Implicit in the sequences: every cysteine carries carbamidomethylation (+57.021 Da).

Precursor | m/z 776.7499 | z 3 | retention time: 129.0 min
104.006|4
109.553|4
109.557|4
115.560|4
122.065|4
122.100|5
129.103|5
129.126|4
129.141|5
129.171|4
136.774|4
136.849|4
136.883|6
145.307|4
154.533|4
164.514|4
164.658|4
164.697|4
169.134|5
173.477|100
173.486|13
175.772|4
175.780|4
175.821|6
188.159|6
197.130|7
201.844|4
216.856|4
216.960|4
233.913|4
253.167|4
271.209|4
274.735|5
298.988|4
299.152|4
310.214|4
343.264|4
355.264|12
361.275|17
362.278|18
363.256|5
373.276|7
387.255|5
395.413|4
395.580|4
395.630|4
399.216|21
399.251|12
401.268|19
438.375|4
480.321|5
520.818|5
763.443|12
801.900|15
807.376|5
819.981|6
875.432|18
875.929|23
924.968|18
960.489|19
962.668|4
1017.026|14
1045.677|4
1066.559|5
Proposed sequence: VPVIAVFSEGGSGGAEAIGLADRR (prob. 90%)
PTMs: none
Precursor error: +1.9 ppm
Share of listed intensity explained: 24%
Protein: Acetyl-coenzyme A carboxylase carboxyl transferase subunits beta/alpha (DVU_2225, Q729X2)
Protein positions: 210-233
Taxon: Nitratidesulfovibrio vulgaris
Residues whose order the peaks leave open: V1-P2, S8-R24
Peak identities: [(169.13, "a2"), (197.13, "b2"), (480.32, "b5"), (801.90, "y17(2+)"), (875.43, "y18(2+)"), (875.93, "y18(2+) isotope"), (924.97, "y19(2+)"), (960.49, "y20(2+)"), (1017.03, "y21(2+)"), (1066.56, "y22(2+)")]

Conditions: Derived from Nitratidesulfovibrio vulgaris str. Hildenborough. Sample conditions: strain: Hildenborough DSM 644; material: whole cell pellet; treatment: no sulfamethoxazole; dose: 0 µM; medium: hydrogen, acetate, sulfate; time: day 31, late stationary phase; extract: tryptic digest of crude extract. Digestion: trypsin. Run on Orbitrap Fusion, fragmented with HCD.